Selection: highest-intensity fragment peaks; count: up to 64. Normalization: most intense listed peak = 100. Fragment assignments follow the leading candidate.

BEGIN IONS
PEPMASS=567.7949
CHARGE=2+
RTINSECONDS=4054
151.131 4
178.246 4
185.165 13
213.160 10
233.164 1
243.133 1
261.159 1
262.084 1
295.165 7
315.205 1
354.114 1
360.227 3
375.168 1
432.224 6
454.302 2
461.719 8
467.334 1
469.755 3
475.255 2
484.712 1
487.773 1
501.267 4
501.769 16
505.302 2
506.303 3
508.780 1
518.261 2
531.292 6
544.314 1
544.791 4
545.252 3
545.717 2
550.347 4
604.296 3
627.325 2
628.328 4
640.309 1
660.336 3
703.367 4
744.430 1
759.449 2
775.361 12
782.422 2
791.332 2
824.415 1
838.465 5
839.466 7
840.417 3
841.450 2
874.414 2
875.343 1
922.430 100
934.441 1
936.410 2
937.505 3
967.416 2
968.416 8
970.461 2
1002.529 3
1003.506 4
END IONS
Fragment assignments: {"295.165": "y2+ +YL", "432.224": "y3+ +H", "531.292": "y4+ +V", "660.336": "y5+ +E", "775.361": "y6+ +D", "922.430": "y7+ +F", "461.719": "y7++", "518.261": "y8++ +I", "213.160": "b2+ +VI", "360.227": "b3+ +F", "475.255": "b4+ +D", "604.296": "b5+ +E", "703.367": "b6+ +V", "840.417": "b7+ +H", "185.165": "a2+", "233.164": "IF-CO internal", "261.159": "IF internal"}
Matches:
- VIFDEVHYL 0.90
- VIFDEVHYI 0.05
The I/L forms fit the peaks equally well.
Calculated monoisotopic mass: 1133.5757 Da | Precursor error: -0.4 ppm | Intensity explained: 61% | Bonds covered: 7 of 8 | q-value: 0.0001 | Order taken from the database: Y8-L9

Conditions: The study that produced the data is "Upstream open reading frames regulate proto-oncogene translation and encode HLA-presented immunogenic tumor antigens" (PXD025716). Sample from Homo sapiens. Sample details: material: CD34-enriched hematopoietic progenitor cells from mobilized blood; clinical group: benign (no hematological malignancy); extract: HLA class I peptides (W6/32 immunoaffinity); method: nano-LC-MS/MS, Orbitrap Fusion Lumos, CID, positive. Digestion: none; peptides measured without protease treatment. Fragmentation was done with CID.